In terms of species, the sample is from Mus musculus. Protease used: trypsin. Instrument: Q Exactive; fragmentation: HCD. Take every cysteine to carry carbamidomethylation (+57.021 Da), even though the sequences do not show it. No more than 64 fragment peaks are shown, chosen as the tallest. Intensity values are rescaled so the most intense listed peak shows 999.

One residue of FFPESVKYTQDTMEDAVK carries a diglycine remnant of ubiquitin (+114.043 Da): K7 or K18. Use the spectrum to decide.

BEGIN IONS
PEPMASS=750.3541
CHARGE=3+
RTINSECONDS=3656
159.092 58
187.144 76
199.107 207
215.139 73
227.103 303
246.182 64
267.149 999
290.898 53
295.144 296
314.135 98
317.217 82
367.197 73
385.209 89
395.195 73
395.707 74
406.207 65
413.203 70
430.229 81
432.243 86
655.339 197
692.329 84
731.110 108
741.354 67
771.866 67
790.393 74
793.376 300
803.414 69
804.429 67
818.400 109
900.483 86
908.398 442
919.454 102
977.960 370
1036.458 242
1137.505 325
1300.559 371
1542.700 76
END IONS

The site of modification is K7; the peptide is FFPESVK(gg)YTQDTMEDAVK. Fits K7, not K18: y_8 at 908.398, y_10 at 1137.505 and y_11 at 1300.559.

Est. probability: 0.99
Assignments:
int(PE-CO): 199.107
int(PE): 227.103
y_2: 246.182
a_2: 267.149
b_2: 295.144
int(PES): 314.135
y_3: 317.217
int(K(gg)Y): 406.207
int(PESV): 413.203
y_4: 432.243
int(PESVK(gg)): 655.339
y_6: 692.329
y_12^2: 771.866
y_7: 793.376
int(PESVK(gg)Y): 818.400
y_8: 908.398
y_16^2: 977.960
y_9: 1036.458
y_10: 1137.505
y_11: 1300.559
y_12: 1542.700